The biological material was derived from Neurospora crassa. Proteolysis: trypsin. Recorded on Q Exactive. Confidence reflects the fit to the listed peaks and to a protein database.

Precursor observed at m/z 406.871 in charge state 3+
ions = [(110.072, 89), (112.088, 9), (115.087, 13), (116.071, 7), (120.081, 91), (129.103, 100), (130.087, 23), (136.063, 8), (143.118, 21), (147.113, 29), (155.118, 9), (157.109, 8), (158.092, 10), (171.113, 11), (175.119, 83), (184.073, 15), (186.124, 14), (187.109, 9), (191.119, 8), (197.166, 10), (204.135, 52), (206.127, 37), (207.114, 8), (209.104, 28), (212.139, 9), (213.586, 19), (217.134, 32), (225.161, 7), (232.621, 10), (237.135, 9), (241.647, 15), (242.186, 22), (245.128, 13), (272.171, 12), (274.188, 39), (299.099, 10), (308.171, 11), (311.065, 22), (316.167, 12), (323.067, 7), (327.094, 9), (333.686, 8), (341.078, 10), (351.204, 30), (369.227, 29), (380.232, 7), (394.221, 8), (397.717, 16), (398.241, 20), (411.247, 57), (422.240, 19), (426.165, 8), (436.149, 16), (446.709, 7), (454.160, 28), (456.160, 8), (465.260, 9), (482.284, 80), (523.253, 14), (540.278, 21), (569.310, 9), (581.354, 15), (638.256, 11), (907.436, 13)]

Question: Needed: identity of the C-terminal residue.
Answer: That is arginine (R).

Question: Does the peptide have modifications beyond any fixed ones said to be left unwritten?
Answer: Yes; phosphorylation on S3.

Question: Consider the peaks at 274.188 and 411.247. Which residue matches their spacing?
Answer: A difference of 137.059 is observed; it matches histidine (H), residue mass 137.059.

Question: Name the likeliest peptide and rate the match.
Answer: KLS[Phospho]NDVAHVR 99%

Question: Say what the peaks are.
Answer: 175.119 -> y1 | 274.188 -> y2 | 411.247 -> y3 | 206.127 -> y3^2 | 482.284 -> y4 | 241.647 -> y4^2 | 581.354 -> y5 | 242.186 -> b2 | 638.256 -> b5 | 157.109 -> y1-18 | 158.092 -> y1-17 | 394.221 -> y3-17 | 465.260 -> y4-17 | 225.161 -> b2-17 | 540.278 -> b5-98 | 308.171 -> VAH internal | 110.072 -> immonium H | 112.088 -> immonium R-17

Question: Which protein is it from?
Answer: CP2 transcription factor (csp-2, V5IKI9), residues 447 to 456.

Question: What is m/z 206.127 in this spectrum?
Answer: You are looking at y3^2 at m/z 206.127, which corresponds to the last 3 residues (HVR), charge 2+.